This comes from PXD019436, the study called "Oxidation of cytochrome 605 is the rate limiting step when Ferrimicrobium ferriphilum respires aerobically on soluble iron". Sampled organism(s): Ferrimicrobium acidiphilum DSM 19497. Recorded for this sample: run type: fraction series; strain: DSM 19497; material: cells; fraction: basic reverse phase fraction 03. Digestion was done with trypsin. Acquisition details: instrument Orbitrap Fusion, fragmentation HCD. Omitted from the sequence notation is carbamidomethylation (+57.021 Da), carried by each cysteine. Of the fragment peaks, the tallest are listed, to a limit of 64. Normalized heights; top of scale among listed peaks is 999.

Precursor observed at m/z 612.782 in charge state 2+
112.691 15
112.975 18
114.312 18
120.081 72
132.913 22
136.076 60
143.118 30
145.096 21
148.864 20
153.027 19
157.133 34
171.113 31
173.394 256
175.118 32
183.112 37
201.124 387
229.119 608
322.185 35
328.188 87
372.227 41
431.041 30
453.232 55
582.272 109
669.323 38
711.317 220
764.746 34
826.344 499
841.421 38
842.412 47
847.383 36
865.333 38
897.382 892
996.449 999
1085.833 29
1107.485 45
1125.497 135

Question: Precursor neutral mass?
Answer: It is 1223.549 Da, since (m/z − 1.00728) × 2 gives that value.

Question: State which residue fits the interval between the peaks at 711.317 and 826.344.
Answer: Taking the difference yields 115.027, in agreement with aspartate (D), residue mass 115.027.

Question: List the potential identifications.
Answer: VEVADEEMFR
Posterior probability: 0.99

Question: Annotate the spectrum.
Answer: 996.449 y8, 897.382 y7, 229.119 b2, 826.344 y6, 201.124 a2, 711.317 y5, 1125.497 y9, 582.272 y4, 328.188 b3, 120.081 imm(F), 453.232 y3, 1107.485 y9-18, 322.185 y2, 175.118 y1, 171.113 VA internal, 143.118 VA-28 internal

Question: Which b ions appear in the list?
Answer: b2 and b3.